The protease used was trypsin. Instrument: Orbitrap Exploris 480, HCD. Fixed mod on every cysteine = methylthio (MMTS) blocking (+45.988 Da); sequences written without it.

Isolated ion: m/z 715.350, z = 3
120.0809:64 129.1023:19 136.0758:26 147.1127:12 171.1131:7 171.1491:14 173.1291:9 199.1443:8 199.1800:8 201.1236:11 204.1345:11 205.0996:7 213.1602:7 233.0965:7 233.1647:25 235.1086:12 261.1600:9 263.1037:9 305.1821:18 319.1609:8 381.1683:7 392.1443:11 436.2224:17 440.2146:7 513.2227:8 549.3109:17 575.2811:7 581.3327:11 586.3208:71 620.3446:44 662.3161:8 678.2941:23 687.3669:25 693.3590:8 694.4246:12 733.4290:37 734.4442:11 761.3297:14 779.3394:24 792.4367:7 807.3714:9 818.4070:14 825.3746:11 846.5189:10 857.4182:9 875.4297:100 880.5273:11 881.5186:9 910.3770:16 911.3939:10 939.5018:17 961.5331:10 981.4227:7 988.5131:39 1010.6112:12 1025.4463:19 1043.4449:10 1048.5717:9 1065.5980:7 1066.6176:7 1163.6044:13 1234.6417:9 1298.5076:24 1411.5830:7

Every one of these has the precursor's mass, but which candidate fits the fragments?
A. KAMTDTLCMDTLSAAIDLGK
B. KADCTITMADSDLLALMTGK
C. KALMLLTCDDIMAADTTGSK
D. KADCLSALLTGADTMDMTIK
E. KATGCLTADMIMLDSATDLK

(B)
b and y ions matched in the spectrum: 4 for A, 18 for B, 1 for C, 2 for D and 1 for E.

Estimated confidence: 90%
Fragment ions: y1-H2O at 129.1023, y1 at 147.1127, y2 at 204.1345, y3 at 305.1821, b7-H2O++ at 381.1683, y4 at 436.2224, y5 at 549.3109, y6 at 620.3446, b6 at 678.2941, y7 at 733.4290, b7-H2O at 761.3297, b7 at 779.3394, y8 at 846.5189, b8 at 910.3770, y9 at 961.5331, b9 at 981.4227, y10 at 1048.5717, y11 at 1163.6044, y12 at 1234.6417, b12 at 1298.5076, b13 at 1411.5830